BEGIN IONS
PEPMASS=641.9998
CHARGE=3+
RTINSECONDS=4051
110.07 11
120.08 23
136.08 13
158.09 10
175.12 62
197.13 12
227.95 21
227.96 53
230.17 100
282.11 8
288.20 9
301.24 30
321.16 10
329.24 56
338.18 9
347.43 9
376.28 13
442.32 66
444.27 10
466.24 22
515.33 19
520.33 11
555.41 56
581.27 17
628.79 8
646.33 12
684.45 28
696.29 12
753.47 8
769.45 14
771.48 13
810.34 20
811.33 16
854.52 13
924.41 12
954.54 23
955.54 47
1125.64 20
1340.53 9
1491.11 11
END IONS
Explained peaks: y1 (175.12); y2 (338.18); y3 (466.24); y4 (581.27); y5 (696.29); y6 (810.34); b1 (329.24); b2 (442.32); b3 (555.41); b4 (684.45); b5 (771.48); y1-17 (158.09); y2-17 (321.16); b5-18 (753.47); b6-18 (854.52); a1 (301.24); Y immonium (136.08); whole tag (230.17)
Possible identities:
  [TMT6plex]-VLIESTELNDDQYR: 99%
Modifications: a TMT 6/10/11-plex tag on the N-terminus
Precursor error: -0.7 ppm
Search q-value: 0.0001
Protein match: Isoform 11c of Myosin heavy chain, muscle (Mhc, P05661-11)
Location: 743-756
Organism: Drosophila melanogaster
Precursor neutral mass: 1922.978 Da
Stretches of unproven order: T6-L8

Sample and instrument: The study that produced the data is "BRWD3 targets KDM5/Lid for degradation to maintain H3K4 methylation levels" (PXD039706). The sample analysed here came from Drosophila melanogaster. Protease for the digest: trypsin. Mass spectrometer: Orbitrap Fusion. Fragmentation method: HCD.